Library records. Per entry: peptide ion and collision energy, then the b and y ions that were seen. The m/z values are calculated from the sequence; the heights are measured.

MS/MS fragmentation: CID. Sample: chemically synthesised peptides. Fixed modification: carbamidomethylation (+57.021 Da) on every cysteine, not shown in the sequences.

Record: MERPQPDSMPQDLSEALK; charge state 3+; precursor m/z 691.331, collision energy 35
331.234 2 y3
417.191 4 b3
427.695 2 b7 2+
460.277 2 y4
471.211 10 b8 2+
500.769 100 y9 2+
514.244 3 b4
536.731 33 b9 2+
547.309 8 y5
566.289 7 y10 2+
585.258 5 b10 2+
609.805 1 y11 2+
642.303 12 b5
649.287 12 b11 2+
660.393 6 y6
706.800 5 b12 2+
715.845 12 y13 2+
763.342 7 b13 2+
775.420 11 y7
806.858 4 b14 2+
828.401 9 y15 2+
854.383 5 b7
871.380 2 b15 2+
903.478 6 y8
906.898 6 b16 2+
941.415 9 b8
963.440 14 b17 2+
970.973 2 y17 2+
1000.531 67 y9
1072.455 47 b9
1131.571 1 y10
1218.604 2 y11

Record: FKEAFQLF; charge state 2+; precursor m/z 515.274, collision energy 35
166.086 35 y1
276.171 29 b2
279.170 42 y2
376.192 8 b6 2+
405.213 5 b3
407.229 22 y3
432.734 53 b7 2+
476.250 38 b4
554.297 28 y4
623.319 40 b5
625.334 3 y5
751.377 63 b6
754.377 21 y6
864.461 100 b7
882.472 3 y7

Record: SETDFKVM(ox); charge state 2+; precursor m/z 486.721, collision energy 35
166.053 2 y1
217.082 45 b2
265.122 4 y2
318.130 10 b3
378.683 14 y6 2+
393.217 9 y3
433.157 12 b4
443.205 8 y7 2+
540.285 16 y4
580.225 6 b5
655.312 22 y5
708.320 2 b6
756.360 100 y6
807.388 4 b7

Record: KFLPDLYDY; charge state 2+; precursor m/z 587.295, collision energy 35
182.081 10 y1
276.171 5 b2
297.108 31 y2
389.255 80 b3
439.245 2 b7 2+
460.171 21 y3
486.307 5 b4
496.758 6 b8 2+
573.255 14 y4
601.334 6 b5
688.282 3 y5
714.419 31 b6
785.335 100 y6
877.482 52 b7
898.419 7 y7
992.509 42 b8
1045.488 4 y8

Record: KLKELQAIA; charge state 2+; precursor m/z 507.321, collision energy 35
203.139 5 y2
242.186 9 b2
274.176 2 y3
306.708 2 b5 2+
370.281 8 b3
386.732 1 y7 2+
402.235 4 y4
406.255 15 b7 2+
443.274 4 y8 2+
462.797 100 b8 2+
499.324 11 b4
612.408 12 b5
740.466 16 b6
772.456 4 y7
811.504 18 b7
885.540 7 y8

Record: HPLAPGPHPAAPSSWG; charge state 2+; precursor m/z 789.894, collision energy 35
235.119 13 b2
348.203 2 b3
404.217 3 b8 2+
419.240 8 b4
488.262 1 b10 2+
503.741 2 y10 2+
523.780 1 b11 2+
533.235 39 y5
573.314 8 b6
580.778 4 y12 2+
604.273 15 y6
615.823 5 b13 2+
659.339 4 b14 2+
670.367 9 b7
672.838 3 y14 2+
675.310 4 y7
721.365 100 y15 2+
752.378 34 b15 2+
772.362 68 y8
807.426 18 b8
909.421 6 y9
975.516 10 b10
1006.474 3 y10
1046.553 34 b11
1063.496 4 y11
1160.548 39 y12
1231.585 33 y13
1344.670 57 y14
1441.722 4 y15

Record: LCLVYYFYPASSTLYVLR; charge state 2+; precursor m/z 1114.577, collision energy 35
387.206 5 b3
486.274 4 b4
505.287 1 y9 2+
550.335 7 y4
649.338 7 b5
663.419 3 y5
764.466 3 y6
812.401 10 b6
851.499 6 y7
938.531 5 y8
959.470 29 b7
978.019 2 y16 2+
1009.568 10 y9
1106.620 100 y10
1122.533 3 b8
1219.586 2 b9
1269.684 70 y11
1290.623 3 b10
1377.655 2 b11
1416.752 43 y12
1579.816 27 y13
1678.819 2 b14
1742.879 19 y14
1841.882 5 b15
1940.950 3 b16

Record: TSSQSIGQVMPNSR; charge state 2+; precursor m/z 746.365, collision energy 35
262.151 2 y2
376.194 1 y3
404.178 2 b4
416.211 1 y7 2+
473.247 100 y4
491.210 2 b5
501.263 2 y9 2+
604.287 64 y5
608.809 6 y11 2+
652.325 15 y12 2+
661.315 3 b7
695.841 1 y13 2+
703.356 18 y6
789.374 4 b8
831.414 8 y7
888.436 81 y8
1001.520 26 y9
1019.483 39 b10
1088.552 9 y10
1216.610 1 y11
1230.578 9 b12
1317.610 2 b13